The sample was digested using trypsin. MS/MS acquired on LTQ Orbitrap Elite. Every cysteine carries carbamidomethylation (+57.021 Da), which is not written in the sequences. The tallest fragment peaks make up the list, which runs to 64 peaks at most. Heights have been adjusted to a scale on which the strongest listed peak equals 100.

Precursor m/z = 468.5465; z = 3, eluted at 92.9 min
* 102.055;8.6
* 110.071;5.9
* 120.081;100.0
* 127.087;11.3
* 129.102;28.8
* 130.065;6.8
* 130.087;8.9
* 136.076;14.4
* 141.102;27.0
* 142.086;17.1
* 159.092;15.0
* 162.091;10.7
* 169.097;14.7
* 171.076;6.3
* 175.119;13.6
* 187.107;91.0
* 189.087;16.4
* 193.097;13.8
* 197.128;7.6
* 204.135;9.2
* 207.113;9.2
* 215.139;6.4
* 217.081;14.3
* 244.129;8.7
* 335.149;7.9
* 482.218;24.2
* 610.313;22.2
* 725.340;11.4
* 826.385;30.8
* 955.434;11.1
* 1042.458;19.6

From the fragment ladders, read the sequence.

The precursor has m/z 468.5465 and charge 3+, which gives a neutral mass of 1402.618 Da.

y ladder, starting at 19.018 for water plus a proton, read from the C-terminus:
y1 175.119: +156.101 = R
y2 335.149: +160.030 = C(+57.02)
y3 482.218: +147.069 = F
y4 610.313: +128.095 = K
y5 725.340: +115.027 = D
y6 826.385: +101.045 = T
y7 955.434: +129.049 = E
y8 1042.458: +87.024 = S
Remaining mass between the last y ion and MH+: 361.17 = an open gap

That gives <361.17>SETDKFCR; these steps do not settle the rest.

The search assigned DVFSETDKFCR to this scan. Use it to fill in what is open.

DVF weighs 361.164, for the gap of 361.17.
Total: 1402.619 Da calculated, 1402.618 Da from the precursor.

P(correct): 0.99
Peak identities: {"imm. E": 102.055, "imm. F": 120.081, "y1": 175.119, "a2": 187.107, "SE-CO internal": 189.087, "SE internal": 217.081, "DK internal": 244.129, "y2": 335.149, "y3": 482.218, "y4": 610.313, "y5": 725.340, "y6": 826.385, "y7": 955.434, "y8": 1042.458}